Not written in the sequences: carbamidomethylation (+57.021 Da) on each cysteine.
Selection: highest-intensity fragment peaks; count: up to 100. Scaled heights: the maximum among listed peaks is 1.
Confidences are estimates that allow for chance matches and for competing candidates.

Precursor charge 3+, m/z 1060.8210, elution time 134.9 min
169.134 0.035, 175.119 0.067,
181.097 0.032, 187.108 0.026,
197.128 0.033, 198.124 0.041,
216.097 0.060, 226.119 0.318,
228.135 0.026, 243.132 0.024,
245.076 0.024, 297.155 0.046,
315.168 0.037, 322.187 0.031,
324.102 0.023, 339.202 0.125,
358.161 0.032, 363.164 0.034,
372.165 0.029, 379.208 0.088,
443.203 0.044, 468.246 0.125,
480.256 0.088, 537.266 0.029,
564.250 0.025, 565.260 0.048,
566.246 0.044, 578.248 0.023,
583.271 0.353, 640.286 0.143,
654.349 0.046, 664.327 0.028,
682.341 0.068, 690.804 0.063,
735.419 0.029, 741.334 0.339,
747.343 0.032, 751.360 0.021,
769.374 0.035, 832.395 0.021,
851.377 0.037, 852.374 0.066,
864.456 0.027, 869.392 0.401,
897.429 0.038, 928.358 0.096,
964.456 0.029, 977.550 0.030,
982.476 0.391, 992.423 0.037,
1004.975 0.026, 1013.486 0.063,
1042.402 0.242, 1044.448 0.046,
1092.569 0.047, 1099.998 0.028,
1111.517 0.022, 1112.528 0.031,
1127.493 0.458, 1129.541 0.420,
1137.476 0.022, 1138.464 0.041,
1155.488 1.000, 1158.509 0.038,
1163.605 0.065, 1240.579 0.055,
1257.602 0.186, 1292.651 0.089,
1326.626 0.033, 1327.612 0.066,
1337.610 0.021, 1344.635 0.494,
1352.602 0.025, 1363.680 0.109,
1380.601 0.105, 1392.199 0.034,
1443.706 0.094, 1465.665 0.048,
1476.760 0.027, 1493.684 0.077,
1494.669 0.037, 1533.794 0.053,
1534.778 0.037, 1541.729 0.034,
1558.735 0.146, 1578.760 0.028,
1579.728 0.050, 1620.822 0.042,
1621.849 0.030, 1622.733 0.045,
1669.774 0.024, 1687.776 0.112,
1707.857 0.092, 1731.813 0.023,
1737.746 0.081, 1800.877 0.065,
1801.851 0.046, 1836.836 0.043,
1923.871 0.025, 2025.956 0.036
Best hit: YCGFREDNIPQLEDVSQFLQTCTGFR
Estimated probability: 99%
Mods: only the fixed ones
Chemical formula: C138H206N38O45S2
Monoisotopic mass: 3179.4441 Da
Intensity explained: 81%
Source protein: Phenylalanine-4-hydroxylase (Pah, P04176)
Position in protein: 216-241
Organism: Rattus norvegicus
Precursor neutral mass: 3179.441 Da
Order not fixed by the main ion series: Y1-C2, G3-D7, P10-Q11
Annotation: 175.12 y1, 322.19 y2, 379.21 y3, 480.26 y4, 640.29 y5, 741.33 y6, 869.39 y7, 982.48 y8, 1129.54 y9, 1257.60 y10, 1344.64 y11, 1443.71 y12, 1558.74 y13, 1687.78 y14, 2025.96 y17, 1013.49 y17^2, 324.10 b2, 928.36 b7, 1042.40 b8, 1155.49 b9, 578.25 b9^2, 1380.60 b11, 690.80 b11^2, 1493.68 b12, 747.34 b12^2, 1622.73 b13, 1737.75 b14, 1836.84 b15, 1923.87 b16, 1100.00 b18^2, 851.38 y7-H2O, 852.37 y7-NH3, 1112.53 y9-NH3, 1240.58 y10-NH3, 1326.63 y11-H2O, 1327.61 y11-NH3, 1669.77 y14-H2O, 1004.98 y17-NH3^2, 1137.48 b9-H2O, 1138.46 b9-NH3, 1494.67 b25-H2O^2, 1127.49 a9, 1352.60 a11, 187.11 int(VS), 198.12 int(PQ-CO), 216.10 int(SQ), 226.12 int(PQ), 228.14 int(NI), 243.13 int(LE), 245.08 int(ED), 297.16 int(VSQ-H2O), 315.17 int(VSQ), 339.20 int(IPQ), 358.16 int(LED), 363.16 int(SQF), 468.25 int(PQLE), 583.27 int(PQLED), 682.34 int(PQLEDV)

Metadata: The sample analysed here came from Rattus norvegicus. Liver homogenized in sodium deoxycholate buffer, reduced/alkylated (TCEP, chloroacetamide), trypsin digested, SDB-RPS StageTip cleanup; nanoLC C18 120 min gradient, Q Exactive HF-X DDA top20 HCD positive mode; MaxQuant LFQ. Conditions of this sample: strain: Sprague-Dawley; material: liver; treatment: disulfiram; dose: 100 mg/kg body weight; medium: standard diet; time: 12 weeks. enzyme=trypsin. Fragmentation was done with HCD.